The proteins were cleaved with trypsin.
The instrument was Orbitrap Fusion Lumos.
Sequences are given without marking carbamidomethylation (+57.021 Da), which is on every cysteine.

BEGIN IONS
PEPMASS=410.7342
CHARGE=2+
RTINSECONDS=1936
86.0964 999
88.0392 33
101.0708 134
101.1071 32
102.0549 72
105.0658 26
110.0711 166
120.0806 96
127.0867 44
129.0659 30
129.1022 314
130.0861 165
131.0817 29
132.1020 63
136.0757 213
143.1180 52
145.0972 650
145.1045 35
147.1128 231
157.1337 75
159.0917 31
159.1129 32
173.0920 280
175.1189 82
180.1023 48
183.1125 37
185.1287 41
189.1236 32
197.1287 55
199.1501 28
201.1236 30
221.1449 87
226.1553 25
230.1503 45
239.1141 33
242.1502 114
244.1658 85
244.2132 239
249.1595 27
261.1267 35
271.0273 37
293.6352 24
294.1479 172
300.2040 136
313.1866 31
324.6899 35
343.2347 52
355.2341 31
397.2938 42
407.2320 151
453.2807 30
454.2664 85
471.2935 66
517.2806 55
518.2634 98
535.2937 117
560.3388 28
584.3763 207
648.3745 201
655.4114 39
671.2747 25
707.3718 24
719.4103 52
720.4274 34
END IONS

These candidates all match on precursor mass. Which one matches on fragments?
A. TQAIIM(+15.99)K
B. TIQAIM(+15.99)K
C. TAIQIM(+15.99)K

Answer: C

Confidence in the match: confident
Peak assignments: 86.0964 (imm(L/I)); 101.0708 (imm(Q)); 101.1071 (imm(K)); 129.1022 (y1-H2O); 130.0861 (y1-NH3); 145.0972 (a2); 147.1128 (y1); 157.1337 (internal-AI-CO); 173.0920 (b2); 185.1287 (internal-AI); 230.1503 (y2-CH4SO); 242.1502 (internal-IQ); 261.1267 (internal-IM(+15.99)); 294.1479 (y2); 313.1866 (internal-AIQ); 324.6899 (y5^2); 343.2347 (y3-CH4SO); 355.2341 (internal-IQI); 407.2320 (y3); 471.2935 (y4-CH4SO); 517.2806 (y4-H2O); 518.2634 (y4-NH3); 535.2937 (y4); 584.3763 (y5-CH4SO); 648.3745 (y5); 655.4114 (y6-CH4SO); 719.4103 (y6)